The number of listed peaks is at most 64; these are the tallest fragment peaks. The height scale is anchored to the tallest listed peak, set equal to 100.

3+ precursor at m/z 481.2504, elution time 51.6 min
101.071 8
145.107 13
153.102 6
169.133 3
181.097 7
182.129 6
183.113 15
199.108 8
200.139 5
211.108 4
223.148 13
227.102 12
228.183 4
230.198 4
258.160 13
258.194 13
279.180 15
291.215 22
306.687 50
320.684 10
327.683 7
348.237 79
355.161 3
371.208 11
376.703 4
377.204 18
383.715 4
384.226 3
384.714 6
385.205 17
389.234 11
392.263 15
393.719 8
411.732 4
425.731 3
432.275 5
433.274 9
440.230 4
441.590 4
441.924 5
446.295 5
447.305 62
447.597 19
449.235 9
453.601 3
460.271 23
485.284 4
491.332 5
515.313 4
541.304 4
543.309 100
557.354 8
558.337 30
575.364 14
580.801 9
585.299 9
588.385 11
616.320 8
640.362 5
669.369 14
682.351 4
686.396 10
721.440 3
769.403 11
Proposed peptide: [+144.1021]-IMAT[+79.9663]PEQVGK[+144.1021]
Certainty: 99%
Competing matches: none
Formula: C54[13C]6H105N14[15N]2O20PS
Mass error: +0.2 ppm
Matched intensity: 52%
From protein: X-ray repair cross-complementing protein 6 (XRCC6, P12956)
Protein positions: 452-461
Organism: Homo sapiens
Neutral mass: 1440.729 Da
Order not shown by the fragments: T4-E6
Fragment assignments:
101.071  immonium Q
199.108  internal PE-CO
227.102  internal PE
230.198  a1
258.194  b1
291.215  y1
348.237  y2
355.161  internal PEQ
389.234  b2
432.275  a3
447.305  y3
460.271  b3
543.309  b4-H3PO4
557.354  y4-H2O
558.337  y4-NH3
575.364  y4
640.362  b5-H3PO4
686.396  y5-H2O
769.403  b6-H3PO4

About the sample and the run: The analysed material came from Homo sapiens. Quantitative phosphoproteomics comparing a metastatic clone of the colorectal cancer cell line HCT116 with its non-metastatic parent clone. Recorded for this sample: strain: HCT116; material: cells; extract: IMAC phosphopeptide enrichment; itraq mix: metastatic clone (116, 117) and non-metastatic parent clone (114, 115). Protein cleavage by trypsin. The experiment used LTQ Orbitrap Velos as its mass spectrometer.